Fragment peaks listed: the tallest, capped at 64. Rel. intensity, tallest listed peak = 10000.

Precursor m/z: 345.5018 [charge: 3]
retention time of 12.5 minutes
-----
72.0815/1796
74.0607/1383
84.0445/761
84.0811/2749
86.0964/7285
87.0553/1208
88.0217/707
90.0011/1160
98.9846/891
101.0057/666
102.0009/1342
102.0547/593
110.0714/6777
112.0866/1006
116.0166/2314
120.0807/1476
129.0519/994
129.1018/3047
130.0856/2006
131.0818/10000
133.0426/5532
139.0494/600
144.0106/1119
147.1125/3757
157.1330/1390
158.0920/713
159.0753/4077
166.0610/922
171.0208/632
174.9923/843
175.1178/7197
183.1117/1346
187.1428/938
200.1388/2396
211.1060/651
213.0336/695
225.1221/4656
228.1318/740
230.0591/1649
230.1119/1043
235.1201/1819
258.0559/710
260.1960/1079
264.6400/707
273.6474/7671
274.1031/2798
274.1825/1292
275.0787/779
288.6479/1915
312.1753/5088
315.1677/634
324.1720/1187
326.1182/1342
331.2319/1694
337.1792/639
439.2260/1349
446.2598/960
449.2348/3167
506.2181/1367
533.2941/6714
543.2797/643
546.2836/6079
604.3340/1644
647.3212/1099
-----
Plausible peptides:
- C[Carbamidomethyl]NLTPHHR (confidence 99%)
Mods: carbamidomethylation on C1
Monoisotopic mass: 1033.4876 Da
Error: -3.9 ppm
Matched intensity: 45%
Backbone bonds with an ion: 6 of 7
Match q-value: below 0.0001
Source protein: Glutamate--tRNA ligase, cytoplasmic (GUS1, P46655)
Species: Saccharomyces cerevisiae
Stretches of unproven order: C1-N2
Fragment annotation:
- y1, 175.1178
- y2, 312.1753
- y3, 449.2348
- y3^2, 225.1221
- y4, 546.2836
- y4^2, 273.6474
- y5^2, 324.1720
- b2, 275.0787
- y1-17, 158.0920
- y5-18^2, 315.1677
- b2-17, 258.0559
- a1, 133.0426
- int NL-28, 200.1388
- int NL, 228.1318
- imm(T), 74.0607
- imm(L/I), 86.0964
- imm(N), 87.0553
- imm(H), 110.0714
- imm(R-17), 112.0866

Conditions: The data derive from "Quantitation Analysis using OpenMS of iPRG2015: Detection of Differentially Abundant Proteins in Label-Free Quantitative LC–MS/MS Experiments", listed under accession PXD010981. Derived from Saccharomyces cerevisiae. Proteolysis: trypsin. The fragmentation method was HCD, and the measurements were made on Q Exactive.